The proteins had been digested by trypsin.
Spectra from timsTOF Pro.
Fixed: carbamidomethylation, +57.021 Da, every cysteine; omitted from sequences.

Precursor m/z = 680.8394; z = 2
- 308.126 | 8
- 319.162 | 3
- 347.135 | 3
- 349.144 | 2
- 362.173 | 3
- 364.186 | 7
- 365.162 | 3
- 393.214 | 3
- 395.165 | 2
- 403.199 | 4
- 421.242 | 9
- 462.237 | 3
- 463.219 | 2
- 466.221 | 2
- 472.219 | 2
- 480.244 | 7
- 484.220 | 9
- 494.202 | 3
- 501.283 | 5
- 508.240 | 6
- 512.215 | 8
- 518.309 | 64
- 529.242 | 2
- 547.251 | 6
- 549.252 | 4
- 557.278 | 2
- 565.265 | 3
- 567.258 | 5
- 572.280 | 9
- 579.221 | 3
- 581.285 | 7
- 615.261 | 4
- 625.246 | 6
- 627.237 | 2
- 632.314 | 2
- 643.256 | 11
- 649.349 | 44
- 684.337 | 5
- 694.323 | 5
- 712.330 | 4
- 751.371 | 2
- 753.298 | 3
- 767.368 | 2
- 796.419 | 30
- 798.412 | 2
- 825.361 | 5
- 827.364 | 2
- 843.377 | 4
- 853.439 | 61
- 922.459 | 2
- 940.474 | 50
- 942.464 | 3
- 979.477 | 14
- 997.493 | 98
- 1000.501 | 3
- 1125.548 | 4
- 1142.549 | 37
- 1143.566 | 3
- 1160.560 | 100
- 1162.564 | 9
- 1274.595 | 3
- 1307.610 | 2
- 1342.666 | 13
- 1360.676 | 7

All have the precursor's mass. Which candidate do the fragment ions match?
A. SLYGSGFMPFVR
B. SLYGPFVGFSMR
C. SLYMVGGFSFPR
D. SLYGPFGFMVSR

A: SLYGSGFMPFVR. The b and y ion matches total 12 for A, 4 for B, 3 for C and 4 for D.

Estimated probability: 99%
Explained peaks: int. YGS 308.126, b3 364.186, b4-H2O 403.199, a5 480.244, y4-NH3 501.283, b5 508.240, y4 518.309, b6-H2O 547.251, b6 565.265, y5 649.349, a7 684.337, b7-H2O 694.323, b7 712.330, y6 796.419, b8-H2O 825.361, b8 843.377, y7 853.439, y8-H2O 922.459, y8 940.474, y9-H2O 979.477, y9 997.493, y10-H2O 1142.549, y10 1160.560, p 1360.676